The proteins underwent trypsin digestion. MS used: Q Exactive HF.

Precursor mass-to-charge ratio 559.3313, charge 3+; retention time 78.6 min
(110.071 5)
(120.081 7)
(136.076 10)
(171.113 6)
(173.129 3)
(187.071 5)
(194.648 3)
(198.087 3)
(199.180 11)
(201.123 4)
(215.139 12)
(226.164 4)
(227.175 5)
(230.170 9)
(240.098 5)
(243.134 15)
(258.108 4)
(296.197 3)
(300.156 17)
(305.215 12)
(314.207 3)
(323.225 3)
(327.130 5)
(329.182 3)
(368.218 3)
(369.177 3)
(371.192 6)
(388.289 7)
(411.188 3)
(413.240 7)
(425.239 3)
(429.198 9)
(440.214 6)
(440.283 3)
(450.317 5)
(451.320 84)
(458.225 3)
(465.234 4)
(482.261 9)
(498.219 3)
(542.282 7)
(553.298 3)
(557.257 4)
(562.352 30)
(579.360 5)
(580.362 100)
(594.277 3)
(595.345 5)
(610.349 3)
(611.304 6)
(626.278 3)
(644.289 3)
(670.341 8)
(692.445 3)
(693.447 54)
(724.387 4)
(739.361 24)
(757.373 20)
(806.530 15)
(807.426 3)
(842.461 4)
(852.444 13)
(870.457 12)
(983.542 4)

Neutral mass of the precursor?
From (m/z − 1.00728) × 3 we get 1674.972 Da.

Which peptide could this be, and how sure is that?
IGELEQSLLLEK(tmtpro) (99%)

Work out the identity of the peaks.
451.320,y(1)
226.164,y(1)^2
580.362,y(2)
693.447,y(3)
806.530,y(4)
171.113,b(2)
300.156,b(3)
413.240,b(4)
542.282,b(5)
670.341,b(6)
757.373,b(7)
870.457,b(8)
983.542,b(9)
562.352,y(2)-H2O
739.361,b(7)-H2O
852.444,b(8)-H2O
842.461,a(8)
173.129,SL-CO internal
187.071,GE internal
199.180,LL-CO internal
201.123,SL internal
215.139,EL-CO internal
227.175,LL internal
240.098,EQ-H2O internal
243.134,EL internal
258.108,EQ internal
296.197,SLL-H2O internal
314.207,SLL internal
329.182,QSL internal
371.192,LEQ internal
429.198,GELE internal
458.225,LEQS internal
305.215,whole tag

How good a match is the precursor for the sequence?
The computed m/z is 559.3316; the error is therefore -0.5 ppm.